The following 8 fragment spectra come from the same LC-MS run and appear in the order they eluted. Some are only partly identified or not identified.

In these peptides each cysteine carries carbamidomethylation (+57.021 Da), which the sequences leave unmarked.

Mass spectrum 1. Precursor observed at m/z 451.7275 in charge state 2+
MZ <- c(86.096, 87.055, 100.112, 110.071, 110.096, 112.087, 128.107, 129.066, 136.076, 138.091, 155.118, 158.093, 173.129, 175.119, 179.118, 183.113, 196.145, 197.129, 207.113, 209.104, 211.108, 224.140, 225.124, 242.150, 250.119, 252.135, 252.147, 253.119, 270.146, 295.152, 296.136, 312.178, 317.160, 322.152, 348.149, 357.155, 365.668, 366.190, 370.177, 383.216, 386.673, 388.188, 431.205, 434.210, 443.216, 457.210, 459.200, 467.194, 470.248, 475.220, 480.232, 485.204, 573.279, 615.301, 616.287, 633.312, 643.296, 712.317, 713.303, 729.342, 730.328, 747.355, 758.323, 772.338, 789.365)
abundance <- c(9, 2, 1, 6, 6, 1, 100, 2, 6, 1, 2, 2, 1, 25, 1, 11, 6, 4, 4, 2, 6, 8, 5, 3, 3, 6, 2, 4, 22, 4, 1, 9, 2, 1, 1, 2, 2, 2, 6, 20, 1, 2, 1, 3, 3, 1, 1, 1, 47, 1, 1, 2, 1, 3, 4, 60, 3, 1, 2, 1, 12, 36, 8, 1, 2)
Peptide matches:
#1 (+42.01)-LNYSAHR (confidence 0.75)
#2 anything else (confidence 0.25)
Identified fragments: Imm-L/I = 86.10; Imm-N = 87.06; Imm-H = 110.07; Imm-R-NH3 = 112.09; a1 = 128.11; Imm-Y = 136.08; y1-NH3 = 158.09; y1 = 175.12; int(AH) = 209.10; a2 = 242.15; b2-H2O = 252.14; b2-NH3 = 253.12; b2 = 270.15; y2-NH3 = 295.15; int(SAH) = 296.14; y2 = 312.18; y5++ = 317.16; y6-NH3++ = 365.67; y3-NH3 = 366.19; y3 = 383.22; prec-NH3++ = 443.22; int(YSAH) = 459.20; y4 = 470.25; y5-H2O = 615.30; y5-NH3 = 616.29; y5 = 633.31; y6-H2O = 729.34; y6-NH3 = 730.33; y6 = 747.36

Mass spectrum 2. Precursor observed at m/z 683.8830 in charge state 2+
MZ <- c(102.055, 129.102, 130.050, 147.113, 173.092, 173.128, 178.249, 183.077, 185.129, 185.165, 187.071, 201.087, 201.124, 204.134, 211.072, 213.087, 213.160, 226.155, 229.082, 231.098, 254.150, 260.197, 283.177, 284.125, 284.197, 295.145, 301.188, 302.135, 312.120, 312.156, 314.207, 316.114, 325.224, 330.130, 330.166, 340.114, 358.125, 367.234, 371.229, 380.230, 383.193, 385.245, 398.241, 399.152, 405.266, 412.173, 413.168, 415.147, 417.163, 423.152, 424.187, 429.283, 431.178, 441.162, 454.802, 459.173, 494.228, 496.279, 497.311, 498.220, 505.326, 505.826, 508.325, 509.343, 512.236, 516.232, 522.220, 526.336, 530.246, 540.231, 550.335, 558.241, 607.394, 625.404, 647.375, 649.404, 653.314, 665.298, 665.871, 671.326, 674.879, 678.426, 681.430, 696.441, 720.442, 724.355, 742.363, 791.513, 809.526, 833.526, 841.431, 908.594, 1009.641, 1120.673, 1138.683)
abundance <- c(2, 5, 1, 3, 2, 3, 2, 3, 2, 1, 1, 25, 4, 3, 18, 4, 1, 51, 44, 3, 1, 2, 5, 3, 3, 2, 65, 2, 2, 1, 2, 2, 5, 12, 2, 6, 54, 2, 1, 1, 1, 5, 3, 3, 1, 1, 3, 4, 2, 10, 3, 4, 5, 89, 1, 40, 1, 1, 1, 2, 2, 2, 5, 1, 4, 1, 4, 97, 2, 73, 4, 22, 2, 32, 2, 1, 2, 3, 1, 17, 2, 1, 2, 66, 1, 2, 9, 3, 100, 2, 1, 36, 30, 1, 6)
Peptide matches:
#1 (+42.01)-DAETVIAVPKPGK (confidence 0.80)
#2 anything else (confidence 0.20)
Identified fragments: Imm-E = 102.06; y1-H2O = 129.10; a1 = 130.05; y1 = 147.11; int(TV-CO) = 173.13; int(IA) = 185.13; int(VI-CO) = 185.17; a2 = 201.09; int(TV) = 201.12; y2 = 204.13; b2-H2O = 211.07; int(ET-H2O) = 213.09; int(VI) = 213.16; int(PK) = 226.16; b2 = 229.08; int(ET) = 231.10; y3-H2O = 283.18; int(AET-H2O) = 284.13; int(VIA) = 284.20; y3 = 301.19; int(AET) = 302.14; int(ETV-H2O) = 312.16; int(TVI) = 314.21; int(VPK) = 325.22; a3 = 330.13; int(ETV) = 330.17; b3-H2O = 340.11; b3 = 358.13; int(PKPG) = 380.23; int(TVIA) = 385.25; y8++ = 405.27; y4 = 429.28; a4 = 431.18; b4-H2O = 441.16; y9++ = 454.80; b4 = 459.17; y10++ = 505.33; y10++ isotope = 505.83; y5 = 526.34; a5 = 530.25; b5-H2O = 540.23; b5 = 558.24; y6 = 625.40; b6-H2O = 653.31; b6 = 671.33; prec-H2O++ = 674.88; y7 = 696.44; b7-H2O = 724.36; b7 = 742.36; y8 = 809.53; b8 = 841.43; y9 = 908.59; y10 = 1009.64; y11-H2O = 1120.67; y11 = 1138.68

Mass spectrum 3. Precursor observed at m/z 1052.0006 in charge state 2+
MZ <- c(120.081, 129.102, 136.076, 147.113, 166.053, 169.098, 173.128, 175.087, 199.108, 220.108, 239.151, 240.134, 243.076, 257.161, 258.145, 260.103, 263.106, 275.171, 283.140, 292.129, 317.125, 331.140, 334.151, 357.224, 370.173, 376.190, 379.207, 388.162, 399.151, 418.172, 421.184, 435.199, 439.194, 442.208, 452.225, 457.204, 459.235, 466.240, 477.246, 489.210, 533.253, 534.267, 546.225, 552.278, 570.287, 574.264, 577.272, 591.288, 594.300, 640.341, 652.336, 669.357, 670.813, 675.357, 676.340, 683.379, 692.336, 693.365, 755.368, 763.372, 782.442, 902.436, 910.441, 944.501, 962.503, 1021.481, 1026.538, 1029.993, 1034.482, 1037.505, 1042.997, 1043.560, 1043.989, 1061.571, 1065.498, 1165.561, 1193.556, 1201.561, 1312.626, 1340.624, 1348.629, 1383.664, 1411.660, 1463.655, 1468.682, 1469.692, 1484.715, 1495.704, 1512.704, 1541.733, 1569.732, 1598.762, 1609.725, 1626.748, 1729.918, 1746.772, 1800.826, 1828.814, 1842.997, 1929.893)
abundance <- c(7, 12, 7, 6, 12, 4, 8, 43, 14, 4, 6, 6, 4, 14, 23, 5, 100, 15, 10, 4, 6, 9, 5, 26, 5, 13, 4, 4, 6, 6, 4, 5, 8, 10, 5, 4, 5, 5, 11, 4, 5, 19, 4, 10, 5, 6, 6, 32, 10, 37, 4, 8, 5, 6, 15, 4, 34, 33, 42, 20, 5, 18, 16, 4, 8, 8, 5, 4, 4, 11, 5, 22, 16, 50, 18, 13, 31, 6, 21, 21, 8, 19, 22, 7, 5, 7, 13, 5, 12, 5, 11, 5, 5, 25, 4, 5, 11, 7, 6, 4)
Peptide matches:
#1 TVRPADDFYQFATGGW(+15.99)QK (confidence 0.90)
Mods: oxidation on W16
Identified fragments: Imm-F = 120.08; y1-H2O = 129.10; Imm-Y = 136.08; y1 = 147.11; int(PA) = 169.10; a2 = 173.13; y2-H2O = 257.16; y2-NH3 = 258.15; int(GW(+15.99)) = 260.10; y2 = 275.17; int(YQ) = 292.13; int(GGW(+15.99)) = 317.13; int(W(+15.99)Q) = 331.14; b3 = 357.22; int(GW(+15.99)Q) = 388.16; int(PADD) = 399.15; int(TGGW(+15.99)) = 418.17; int(FYQ) = 439.19; y3-H2O = 459.24; y3 = 477.25; b9++ = 533.25; y4 = 534.27; y5-NH3 = 574.26; y5 = 591.29; b6 = 640.34; b11++ = 670.81; y6 = 692.34; b7 = 755.37; y7 = 763.37; b8 = 902.44; y8 = 910.44; y9-NH3 = 1021.48; a9 = 1037.51; prec-H2O++ = 1043.00; b9 = 1065.50; a10 = 1165.56; b10 = 1193.56; y10 = 1201.56; a11 = 1312.63; b11 = 1340.62; y11 = 1348.63; a12 = 1383.66; b12 = 1411.66; y12 = 1463.66; a13 = 1484.72; b13 = 1512.70; a14 = 1541.73; b14 = 1569.73; a15 = 1598.76; b15-NH3 = 1609.73; b15 = 1626.75; y15 = 1746.77; a16 = 1800.83; b16 = 1828.81

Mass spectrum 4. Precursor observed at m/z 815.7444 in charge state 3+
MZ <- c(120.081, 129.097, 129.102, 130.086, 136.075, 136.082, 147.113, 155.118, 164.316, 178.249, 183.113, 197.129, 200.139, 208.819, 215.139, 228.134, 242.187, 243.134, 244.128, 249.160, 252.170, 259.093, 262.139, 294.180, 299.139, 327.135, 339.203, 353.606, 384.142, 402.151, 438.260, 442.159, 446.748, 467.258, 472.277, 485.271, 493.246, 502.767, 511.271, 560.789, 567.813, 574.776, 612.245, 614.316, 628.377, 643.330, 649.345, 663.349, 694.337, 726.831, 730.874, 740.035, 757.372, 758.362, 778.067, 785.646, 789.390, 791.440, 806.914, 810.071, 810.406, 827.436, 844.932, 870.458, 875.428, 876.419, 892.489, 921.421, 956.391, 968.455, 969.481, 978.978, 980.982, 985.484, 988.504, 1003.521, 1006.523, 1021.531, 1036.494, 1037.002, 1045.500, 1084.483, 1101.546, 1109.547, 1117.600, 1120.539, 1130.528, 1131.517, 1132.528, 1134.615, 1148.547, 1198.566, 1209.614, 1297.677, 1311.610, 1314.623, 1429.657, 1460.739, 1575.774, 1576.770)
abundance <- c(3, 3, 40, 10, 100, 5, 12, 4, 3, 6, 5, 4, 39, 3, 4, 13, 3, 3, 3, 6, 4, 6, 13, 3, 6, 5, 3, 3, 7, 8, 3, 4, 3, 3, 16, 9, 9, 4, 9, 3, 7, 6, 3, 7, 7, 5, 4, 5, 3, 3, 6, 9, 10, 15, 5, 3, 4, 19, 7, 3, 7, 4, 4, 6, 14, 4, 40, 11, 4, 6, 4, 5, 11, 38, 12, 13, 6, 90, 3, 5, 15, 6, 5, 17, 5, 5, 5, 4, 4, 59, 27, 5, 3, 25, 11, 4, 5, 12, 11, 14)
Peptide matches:
#1 NLKEEE(+14.02)IDYYIETYRPLDK (confidence 0.85)
#2 NLKEE(+14.02)EIDYYIETYRPLDK (confidence 0.05)
Localization is not certain.
Mods: methylation on E6 | Protein's organism: Prevotella intermedia
Identified fragments, assuming the first: y1-H2O = 129.10; y1-NH3 = 130.09; Imm-Y = 136.08; y1 = 147.11; a2 = 200.14; int(IE-CO) = 215.14; b2 = 228.13; int(LK) = 242.19; int(IE) = 243.13; y2-H2O = 244.13; int(EE) = 259.09; y2 = 262.14; int(YY-CO) = 299.14; int(YY) = 327.14; b3-NH3 = 339.20; int(EEE(+14.02)-H2O) = 384.14; int(EEE(+14.02)) = 402.15; int(DYY) = 442.16; y7++ = 446.75; b4-H2O = 467.26; y4 = 472.28; b4 = 485.27; b8++ = 493.25; y8++ = 511.27; y9++ = 567.81; b9++ = 574.78; b5 = 614.32; y5 = 628.38; y10++ = 649.35; y11++ = 730.87; y17+++ = 740.04; b6 = 757.37; y6 = 791.44; prec-NH3+++ = 810.07; prec-NH3+++ isotope = 810.41; y13++ = 844.93; b7 = 870.46; y7 = 892.49; b8-NH3 = 968.46; y15++ = 980.98; b8 = 985.48; y8-H2O = 1003.52; y8 = 1021.53; y16-H2O++ = 1036.49; y16-H2O++ isotope = 1037.00; y16++ = 1045.50; y17++ = 1109.55; b9-H2O = 1130.53; b9-NH3 = 1131.52; b9-NH3 isotope = 1132.53; y9 = 1134.62; b9 = 1148.55; y10 = 1297.68; b10 = 1311.61; y11 = 1460.74; y12 = 1575.77; y12 isotope = 1576.77

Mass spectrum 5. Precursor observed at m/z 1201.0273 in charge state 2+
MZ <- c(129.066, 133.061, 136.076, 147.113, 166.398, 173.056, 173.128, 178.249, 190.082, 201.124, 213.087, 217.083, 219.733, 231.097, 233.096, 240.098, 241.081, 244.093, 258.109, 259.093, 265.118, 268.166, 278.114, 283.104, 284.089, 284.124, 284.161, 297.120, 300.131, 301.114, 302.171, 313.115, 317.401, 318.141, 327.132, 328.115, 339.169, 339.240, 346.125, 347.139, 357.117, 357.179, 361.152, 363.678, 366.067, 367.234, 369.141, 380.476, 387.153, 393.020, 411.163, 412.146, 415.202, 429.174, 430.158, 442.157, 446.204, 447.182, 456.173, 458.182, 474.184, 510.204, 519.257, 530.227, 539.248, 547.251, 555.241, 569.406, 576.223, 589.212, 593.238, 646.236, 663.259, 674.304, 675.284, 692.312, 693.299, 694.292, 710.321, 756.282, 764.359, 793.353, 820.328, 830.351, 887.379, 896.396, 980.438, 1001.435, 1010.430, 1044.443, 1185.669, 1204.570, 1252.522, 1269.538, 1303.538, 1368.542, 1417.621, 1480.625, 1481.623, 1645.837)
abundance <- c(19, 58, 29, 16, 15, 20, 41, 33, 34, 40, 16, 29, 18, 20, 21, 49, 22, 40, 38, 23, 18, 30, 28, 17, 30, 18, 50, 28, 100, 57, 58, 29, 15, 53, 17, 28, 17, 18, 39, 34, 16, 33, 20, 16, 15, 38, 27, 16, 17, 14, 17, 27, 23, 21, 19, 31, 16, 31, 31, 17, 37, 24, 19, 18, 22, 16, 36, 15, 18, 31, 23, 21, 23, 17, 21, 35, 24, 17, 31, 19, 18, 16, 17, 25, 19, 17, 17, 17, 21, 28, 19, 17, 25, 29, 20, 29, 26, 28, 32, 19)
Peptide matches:
#1 TVTMNYTTDANGIIDQSEEQGN (confidence 0.99)
Mods: none | Specificity: one end was not made by the enzyme
Identified fragments: y1 = 133.06; Imm-Y = 136.08; y2-NH3 = 173.06; a2 = 173.13; y2 = 190.08; b2 = 201.12; b3-H2O = 284.16; y3-H2O = 300.13; y3-NH3 = 301.11; b3 = 302.17; y3 = 318.14; int(SEE-H2O) = 328.12; int(SEE) = 346.13; int(TMN) = 347.14; int(IDQ) = 357.18; int(EEQ-H2O) = 369.14; int(EEQ) = 387.15; b4-H2O = 415.20; y4-H2O = 429.17; y4-NH3 = 430.16; int(VTMN) = 446.20; y4 = 447.18; int(QSEE) = 474.18; int(TMNY) = 510.20; a5 = 519.26; b5-NH3 = 530.23; b5 = 547.25; y5 = 576.22; y6-NH3 = 646.24; y6 = 663.26; b6-H2O = 692.31; b6-NH3 = 693.30; b6 = 710.32; b7-H2O = 793.35; b12-NH3 = 1252.52; b12 = 1269.54

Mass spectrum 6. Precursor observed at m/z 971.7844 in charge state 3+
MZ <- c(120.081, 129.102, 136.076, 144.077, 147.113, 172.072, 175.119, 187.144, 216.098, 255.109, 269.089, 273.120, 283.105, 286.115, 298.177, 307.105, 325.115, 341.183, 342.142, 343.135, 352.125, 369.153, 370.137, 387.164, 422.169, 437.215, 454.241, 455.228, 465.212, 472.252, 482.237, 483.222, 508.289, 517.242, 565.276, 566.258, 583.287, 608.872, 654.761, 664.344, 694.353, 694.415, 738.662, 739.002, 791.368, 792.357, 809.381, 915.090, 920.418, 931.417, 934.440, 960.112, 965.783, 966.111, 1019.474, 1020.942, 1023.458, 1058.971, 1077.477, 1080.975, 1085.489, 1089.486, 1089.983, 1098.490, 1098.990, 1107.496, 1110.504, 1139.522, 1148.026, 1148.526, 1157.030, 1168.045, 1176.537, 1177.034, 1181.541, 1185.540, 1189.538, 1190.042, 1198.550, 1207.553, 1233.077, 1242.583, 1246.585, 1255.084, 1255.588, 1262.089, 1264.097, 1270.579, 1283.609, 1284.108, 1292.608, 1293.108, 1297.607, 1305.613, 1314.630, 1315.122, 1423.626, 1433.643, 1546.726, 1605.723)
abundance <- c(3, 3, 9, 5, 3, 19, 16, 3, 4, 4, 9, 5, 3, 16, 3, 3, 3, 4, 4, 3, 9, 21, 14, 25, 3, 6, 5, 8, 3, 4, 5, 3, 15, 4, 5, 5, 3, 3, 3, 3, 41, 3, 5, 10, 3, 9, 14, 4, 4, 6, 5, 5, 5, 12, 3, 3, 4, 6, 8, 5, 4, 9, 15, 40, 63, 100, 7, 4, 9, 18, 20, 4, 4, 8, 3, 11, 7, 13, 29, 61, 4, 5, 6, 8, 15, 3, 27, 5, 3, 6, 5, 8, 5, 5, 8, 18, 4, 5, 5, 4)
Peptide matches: no confident match

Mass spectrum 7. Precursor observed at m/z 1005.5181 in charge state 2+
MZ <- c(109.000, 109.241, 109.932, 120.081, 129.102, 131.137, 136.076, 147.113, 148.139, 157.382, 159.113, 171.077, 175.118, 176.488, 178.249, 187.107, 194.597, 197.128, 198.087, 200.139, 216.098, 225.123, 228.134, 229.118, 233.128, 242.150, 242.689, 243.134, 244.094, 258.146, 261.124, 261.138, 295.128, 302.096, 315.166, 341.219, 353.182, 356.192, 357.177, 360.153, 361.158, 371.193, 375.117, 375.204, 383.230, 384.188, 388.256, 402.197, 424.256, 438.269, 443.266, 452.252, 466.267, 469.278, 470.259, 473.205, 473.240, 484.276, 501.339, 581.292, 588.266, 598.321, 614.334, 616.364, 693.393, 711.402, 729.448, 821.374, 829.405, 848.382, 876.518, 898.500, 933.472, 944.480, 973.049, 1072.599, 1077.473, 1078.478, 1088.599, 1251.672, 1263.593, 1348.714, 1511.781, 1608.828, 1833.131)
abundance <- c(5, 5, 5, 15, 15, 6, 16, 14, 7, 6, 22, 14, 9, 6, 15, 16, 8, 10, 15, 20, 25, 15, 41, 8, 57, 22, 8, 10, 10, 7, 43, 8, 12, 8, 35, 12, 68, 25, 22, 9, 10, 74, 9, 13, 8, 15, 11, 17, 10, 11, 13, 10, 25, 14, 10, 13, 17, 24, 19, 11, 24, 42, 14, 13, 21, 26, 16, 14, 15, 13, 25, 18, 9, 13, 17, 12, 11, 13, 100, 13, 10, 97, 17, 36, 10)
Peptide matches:
#1 SVQSPYPYPDFLDLQLK (confidence 0.99)
Mods: none | Protein's organism: Prevotella intermedia | Specificity: one end was not made by the enzyme
Identified fragments: Imm-F = 120.08; y1-H2O = 129.10; Imm-Y = 136.08; y1 = 147.11; a2 = 159.11; b2 = 187.11; b3 = 315.17; int(DLQ) = 357.18; int(PDF) = 360.15; b4-H2O = 384.19; y3 = 388.26; b4 = 402.20; int(LDLQ) = 470.26; int(PYPD) = 473.21; int(PDFL) = 473.24; y4 = 501.34; int(PDFLD) = 588.27; y5 = 616.36; y6 = 729.45; y7 = 876.52; y9 = 1088.60; y10 = 1251.67; y11 = 1348.71; y12 = 1511.78; y13 = 1608.83

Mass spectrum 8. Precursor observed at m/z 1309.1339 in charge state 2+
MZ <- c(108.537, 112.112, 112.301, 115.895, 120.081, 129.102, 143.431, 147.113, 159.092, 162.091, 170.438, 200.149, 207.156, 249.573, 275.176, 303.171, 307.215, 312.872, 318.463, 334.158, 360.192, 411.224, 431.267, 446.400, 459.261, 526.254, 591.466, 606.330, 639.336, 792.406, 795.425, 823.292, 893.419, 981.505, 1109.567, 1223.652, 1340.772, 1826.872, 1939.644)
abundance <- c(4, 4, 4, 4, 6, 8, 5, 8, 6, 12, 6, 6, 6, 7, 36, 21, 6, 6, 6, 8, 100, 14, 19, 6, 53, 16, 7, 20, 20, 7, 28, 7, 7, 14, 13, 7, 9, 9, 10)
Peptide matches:
#1 (+26.02)-IYGVFWDESGTNLQWGVIDYTK (confidence 0.90)
Mods: an acetaldehyde adduct on the N-terminus
Identified fragments: a1 = 112.11; Imm-F = 120.08; y1-H2O = 129.10; y1 = 147.11; Imm-W = 159.09; a2 = 275.18; b2 = 303.17; int(FW) = 334.16; b3 = 360.19; y3 = 411.22; a4 = 431.27; b4 = 459.26; y4 = 526.25; b5 = 606.33; y5 = 639.34; b6 = 792.41; y7 = 795.43; y8 = 981.51; y9 = 1109.57

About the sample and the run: In terms of species, the sample is from Prevotella intermedia ATCC 25611 = DSM 20706. Digestion was done with trypsin. The mass spectrometer was Orbitrap Fusion Lumos.